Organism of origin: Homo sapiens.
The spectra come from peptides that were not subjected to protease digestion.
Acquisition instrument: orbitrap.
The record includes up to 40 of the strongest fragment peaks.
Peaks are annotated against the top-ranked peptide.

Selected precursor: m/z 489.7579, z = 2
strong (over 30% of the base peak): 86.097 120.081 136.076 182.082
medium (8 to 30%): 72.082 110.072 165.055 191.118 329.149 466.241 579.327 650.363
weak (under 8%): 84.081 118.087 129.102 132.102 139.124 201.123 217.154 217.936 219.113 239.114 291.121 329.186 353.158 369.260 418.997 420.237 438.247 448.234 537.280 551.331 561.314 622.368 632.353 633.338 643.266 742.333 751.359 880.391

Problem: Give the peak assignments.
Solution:
* 182.082 = y1 +Y
* 329.149 = y2 +F
* 239.114 = b2 +HT
* 353.158 = b3 +N
* 466.241 = b4 +L
* 579.327 = b5 +I
* 650.363 = b6 +A
* 448.234 = b4-H2O
* 561.314 = b5-H2O
* 632.353 = b6-H2O
* 633.338 = b6-NH3
* 438.247 = a4
* 551.331 = a5
* 622.368 = a6
* 191.118 = int. AF-CO
* 219.113 = int. AF
* 86.097 = imm L/I
* 110.072 = imm H
* 120.081 = imm F
* 136.076 = imm Y

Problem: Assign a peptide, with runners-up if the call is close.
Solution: HTNLIAFY - high